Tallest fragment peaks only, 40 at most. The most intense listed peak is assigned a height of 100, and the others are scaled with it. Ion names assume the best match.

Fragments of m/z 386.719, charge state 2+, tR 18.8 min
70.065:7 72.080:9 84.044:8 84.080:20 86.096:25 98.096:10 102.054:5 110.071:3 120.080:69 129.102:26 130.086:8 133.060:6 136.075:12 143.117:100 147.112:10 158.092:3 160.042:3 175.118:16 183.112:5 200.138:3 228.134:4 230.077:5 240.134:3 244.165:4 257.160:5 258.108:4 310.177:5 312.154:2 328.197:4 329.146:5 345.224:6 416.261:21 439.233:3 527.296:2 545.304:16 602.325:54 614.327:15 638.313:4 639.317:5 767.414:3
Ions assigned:
mz,ion
143.117,a1
602.325,y6
86.096,imm. L/I
416.261,y4
545.304,y5
175.118,y1
72.080,imm. V
84.044,imm. E-18
345.224,y3
257.160,y2-17
102.054,imm. E
329.146,internal GEAA
228.134,b2
328.197,y3-17
258.108,internal GEA
158.092,y1-17
200.138,a2
527.296,y5-18
Call: [+57.0215]-LGEAAVR (85%) or something unlisted (15%)
Modified residues: carbamidomethylation on the N-terminus
Elemental formula: C32H57N11O11
Explained intensity: 56%
Protein: Methylcrotonoyl-CoA carboxylase subunit alpha, mitochondrial (Mccc1, Q99MR8)
Protein positions: 298-304
Species: Mus musculus
Order taken from the database: A5-V6

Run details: The biological material was derived from Mus musculus. Sample conditions: material: keratinocytes; genotype: Cre-inducible TurboID-MAP3K1 transgenic. The sample was digested using trypsin. Fragmentation by HCD; spectra measured on Orbitrap Eclipse.